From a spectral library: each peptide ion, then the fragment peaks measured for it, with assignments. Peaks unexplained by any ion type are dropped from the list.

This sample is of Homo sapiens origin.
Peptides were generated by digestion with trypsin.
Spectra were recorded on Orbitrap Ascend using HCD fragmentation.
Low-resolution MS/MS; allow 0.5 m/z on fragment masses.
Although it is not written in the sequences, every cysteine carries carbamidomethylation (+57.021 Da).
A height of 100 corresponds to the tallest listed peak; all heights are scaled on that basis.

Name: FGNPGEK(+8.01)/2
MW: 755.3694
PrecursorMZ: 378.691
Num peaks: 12
137.09 27 y1-H2O
155.04 23 y1
177.08 14 a2
205.06 13 b2
284.10 38 y2
302.09 8 b3-NH3
319.20 6 b3
341.14 16 y3
420.19 12 y4-H2O
438.22 100 y4
592.27 7 y6-NH3
609.35 67 y6
Estimated probability: 0.99

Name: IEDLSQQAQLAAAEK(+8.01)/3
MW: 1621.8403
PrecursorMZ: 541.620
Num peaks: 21
137.09 20 y1-H2O
155.12 39 y1
215.11 35 a2
243.08 30 b2
266.09 20 y2-H2O
355.12 34 y3
358.16 66 b3
426.22 58 y4
443.20 19 b8++ or a4
471.19 41 b4
479.34 23 y5-H2O
497.28 83 y5
498.30 19 y5 isotope
533.24 31 y10++
610.37 100 y6
686.34 19 b6
738.42 74 y7
809.49 68 y8
814.43 23 b7
868.44 21 b8-NH3
937.57 31 y9
Estimated probability: 0.99